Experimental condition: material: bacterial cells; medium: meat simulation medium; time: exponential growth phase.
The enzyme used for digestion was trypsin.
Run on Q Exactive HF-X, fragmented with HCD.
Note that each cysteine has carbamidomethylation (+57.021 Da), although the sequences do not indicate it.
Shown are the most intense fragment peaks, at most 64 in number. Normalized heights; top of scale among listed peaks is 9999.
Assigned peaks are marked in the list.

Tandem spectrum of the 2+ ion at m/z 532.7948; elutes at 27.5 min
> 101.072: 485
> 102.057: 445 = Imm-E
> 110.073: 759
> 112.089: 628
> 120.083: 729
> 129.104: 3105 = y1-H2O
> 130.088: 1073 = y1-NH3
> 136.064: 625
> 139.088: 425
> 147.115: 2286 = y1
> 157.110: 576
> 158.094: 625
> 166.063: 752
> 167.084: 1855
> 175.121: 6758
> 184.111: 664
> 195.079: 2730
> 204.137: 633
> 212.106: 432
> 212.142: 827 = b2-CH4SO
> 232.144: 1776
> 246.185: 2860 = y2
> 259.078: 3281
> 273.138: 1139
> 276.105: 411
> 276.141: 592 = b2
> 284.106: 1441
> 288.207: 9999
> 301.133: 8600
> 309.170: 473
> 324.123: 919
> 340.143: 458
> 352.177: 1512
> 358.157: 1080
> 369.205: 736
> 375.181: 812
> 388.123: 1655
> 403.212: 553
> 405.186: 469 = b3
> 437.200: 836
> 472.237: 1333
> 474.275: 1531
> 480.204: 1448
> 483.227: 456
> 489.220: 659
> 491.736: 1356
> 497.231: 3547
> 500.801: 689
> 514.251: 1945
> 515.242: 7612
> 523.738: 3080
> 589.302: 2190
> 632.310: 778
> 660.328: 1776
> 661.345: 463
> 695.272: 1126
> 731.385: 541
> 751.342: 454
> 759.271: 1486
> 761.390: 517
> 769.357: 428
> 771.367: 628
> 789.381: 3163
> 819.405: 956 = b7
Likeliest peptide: M[+15.9949]KETVVDVK
P(correct): 90%
Close rivals: none
Modified residues: oxidation on M1
Calculated monoisotopic mass: 1063.5583 Da
Mass error: +15.7 ppm
Matched intensity: 12%
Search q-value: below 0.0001
Protein match: ABC transporter ATP-binding protein (CKN69_11400, A0A2R8A104)
Position in protein: 1-9